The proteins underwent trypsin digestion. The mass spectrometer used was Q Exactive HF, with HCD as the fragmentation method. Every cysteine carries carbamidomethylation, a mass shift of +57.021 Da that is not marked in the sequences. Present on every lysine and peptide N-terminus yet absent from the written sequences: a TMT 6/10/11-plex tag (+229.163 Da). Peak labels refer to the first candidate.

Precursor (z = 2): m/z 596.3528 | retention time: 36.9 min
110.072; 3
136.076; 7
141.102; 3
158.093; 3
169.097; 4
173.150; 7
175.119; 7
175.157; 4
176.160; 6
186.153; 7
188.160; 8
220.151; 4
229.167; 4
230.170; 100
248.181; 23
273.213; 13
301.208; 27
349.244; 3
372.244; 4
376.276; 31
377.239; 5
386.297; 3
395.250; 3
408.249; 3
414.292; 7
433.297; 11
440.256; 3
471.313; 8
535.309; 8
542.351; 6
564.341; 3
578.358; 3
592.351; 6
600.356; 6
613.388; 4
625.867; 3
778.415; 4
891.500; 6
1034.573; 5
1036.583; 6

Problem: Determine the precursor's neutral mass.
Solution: In daltons, 1190.691, from (m/z − 1.00728) × 2.

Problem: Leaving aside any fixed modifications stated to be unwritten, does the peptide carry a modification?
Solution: No, nothing to report.

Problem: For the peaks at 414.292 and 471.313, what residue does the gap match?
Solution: Taking the difference yields 57.021, in agreement with glycine (G), residue mass 57.021.

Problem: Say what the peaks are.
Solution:
* 230.170 = intact tag
* 273.213 = a1
* 301.208 = b1
* 376.276 = y1
* 386.297 = a2
* 414.292 = b2
* 471.313 = b3
* 592.351 = y3
* 600.356 = b4
* 778.415 = y5
* 891.500 = y6

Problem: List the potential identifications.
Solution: ALGESEK, 99%

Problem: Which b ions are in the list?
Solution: b1, b2, b3 and b4.